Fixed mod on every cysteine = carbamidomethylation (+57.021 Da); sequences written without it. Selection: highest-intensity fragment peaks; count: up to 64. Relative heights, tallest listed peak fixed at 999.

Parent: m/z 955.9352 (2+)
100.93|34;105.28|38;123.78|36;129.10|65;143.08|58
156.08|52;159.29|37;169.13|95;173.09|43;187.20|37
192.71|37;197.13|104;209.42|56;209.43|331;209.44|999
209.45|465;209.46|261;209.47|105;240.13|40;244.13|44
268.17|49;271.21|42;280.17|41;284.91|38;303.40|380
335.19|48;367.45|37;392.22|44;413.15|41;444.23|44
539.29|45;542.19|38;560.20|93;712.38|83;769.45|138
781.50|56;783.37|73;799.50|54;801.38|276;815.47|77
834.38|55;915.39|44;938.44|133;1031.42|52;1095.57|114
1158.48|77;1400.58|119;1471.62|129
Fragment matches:
y3 +STK: 335.19
y4 +G: 392.22
y5 +F: 539.29
y8 +SCE: 915.39
y10 +QD: 1158.48
y12 +NQ: 1400.58
y13 +A: 1471.62
y15^2 +PV: 834.38
b2 +AA: 143.08
b3 +T: 244.13
y1-H2O: 129.10
Top candidate: AATPVANQQDSCEFGSTK [90%]
Modifications: only the fixed ones | Share of listed intensity explained: 14% | Cleavages seen: 9 of 17 | Protein: Phosphate carrier protein, mitochondrial (Mpcp2, Q9XZE4) | Position in protein: 43-60 | Organism: Drosophila melanogaster | Neutral mass: 1909.856 Da | Stretches of unproven order: P4-V5, N7-Q8, Q9-D10, S11-E13, S16-K18

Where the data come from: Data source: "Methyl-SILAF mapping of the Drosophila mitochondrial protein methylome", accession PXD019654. In terms of species, the sample is from Drosophila melanogaster. The study maps mitochondrial protein methylation in Drosophila larvae using stable isotope labelling of amino acids in flies (methyl-SILAF) on holidic food. These runs appear to test whether folate species contribute methyl groups to proteins: larvae were fed heavy-labelled serine and total lysates were compared with a background run. Protease for the digest: trypsin. Fragmented using HCD.